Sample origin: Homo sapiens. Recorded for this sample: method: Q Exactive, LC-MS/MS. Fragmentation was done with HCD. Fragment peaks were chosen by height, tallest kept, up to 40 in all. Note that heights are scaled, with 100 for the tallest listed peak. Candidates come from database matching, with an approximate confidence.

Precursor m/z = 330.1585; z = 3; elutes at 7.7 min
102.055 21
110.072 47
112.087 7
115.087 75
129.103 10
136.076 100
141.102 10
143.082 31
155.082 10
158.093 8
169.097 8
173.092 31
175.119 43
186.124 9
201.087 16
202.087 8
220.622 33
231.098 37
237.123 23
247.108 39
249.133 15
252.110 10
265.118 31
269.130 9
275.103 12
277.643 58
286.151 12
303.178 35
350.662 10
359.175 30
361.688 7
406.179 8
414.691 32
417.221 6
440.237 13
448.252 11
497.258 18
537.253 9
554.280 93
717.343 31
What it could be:
1. AAEYGGHQR, probability 0.99
Calculated mass: 987.4522 Da
Error: +1.4 ppm
Explained intensity: 77%
Protein's organism: Homo sapiens
Observed mass: 987.454 Da
Order not shown by the fragments: none
Fragment assignments: 136.08 imm(Y), 554.28 y5, 115.09 a2, 277.64 y5 2+, 110.07 imm(H), 175.12 y1, 303.18 y2, 220.62 y3 2+, 414.69 y7-H2O 2+, 143.08 b2, 173.09 internal-AE-CO, 717.34 y6, 359.18 y6 2+, 102.06 imm(E), 497.26 y4, 201.09 internal-AE, 249.13 y4 2+, 440.24 y3, 286.15 y2-NH3, 252.11 internal-GGH, 350.66 y6-NH3 2+, 537.25 y5-NH3, 269.13 y5-NH3 2+, 158.09 y1-NH3, 112.09 imm(R-NH3)